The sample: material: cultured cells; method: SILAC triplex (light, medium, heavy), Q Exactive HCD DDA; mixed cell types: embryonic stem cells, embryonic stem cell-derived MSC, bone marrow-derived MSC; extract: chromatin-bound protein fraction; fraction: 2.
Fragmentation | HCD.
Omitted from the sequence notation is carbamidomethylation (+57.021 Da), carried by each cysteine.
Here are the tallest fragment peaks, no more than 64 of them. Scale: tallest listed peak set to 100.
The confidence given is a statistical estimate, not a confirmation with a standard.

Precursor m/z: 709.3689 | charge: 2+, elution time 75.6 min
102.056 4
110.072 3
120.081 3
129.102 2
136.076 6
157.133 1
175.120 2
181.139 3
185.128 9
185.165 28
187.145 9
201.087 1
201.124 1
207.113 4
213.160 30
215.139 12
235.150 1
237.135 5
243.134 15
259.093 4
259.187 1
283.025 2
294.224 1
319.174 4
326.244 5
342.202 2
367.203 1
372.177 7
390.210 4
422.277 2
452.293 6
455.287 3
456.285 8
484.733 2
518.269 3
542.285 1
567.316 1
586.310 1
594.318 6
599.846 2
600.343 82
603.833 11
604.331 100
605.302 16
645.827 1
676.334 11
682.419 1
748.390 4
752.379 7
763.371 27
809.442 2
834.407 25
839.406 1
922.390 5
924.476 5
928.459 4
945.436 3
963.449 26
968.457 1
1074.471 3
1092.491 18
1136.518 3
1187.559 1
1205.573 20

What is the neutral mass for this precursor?
First m/z − 1.00728, then × 2: 1416.723 Da.

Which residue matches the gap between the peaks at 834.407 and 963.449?
The gap comes to 129.042. The residue that fits is glutamate (E), residue mass 129.043.

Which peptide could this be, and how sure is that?
LVLEEASASQAGSR
Est. probability: 99%

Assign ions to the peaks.
- immonium E, 102.056
- y1, 175.120
- a2, 185.165
- b2, 213.160
- y3, 319.174
- b3, 326.244
- internal-VLE, 342.202
- internal-LEE, 372.177
- y4, 390.210
- b4, 455.287
- y5, 518.269
- y6, 605.302
- y7, 676.334
- y8, 763.371
- y9, 834.407
- y10-H2O, 945.436
- y10, 963.449
- y11, 1092.491
- y12-H2O, 1187.559
- y12, 1205.573

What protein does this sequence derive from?
ATP-binding cassette sub-family F member 3 (ABCF3, Q9NUQ8), residues 149 to 162.

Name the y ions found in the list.
y1, y3, y4, y5, y6, y7, y8, y9, y10, y11 and y12.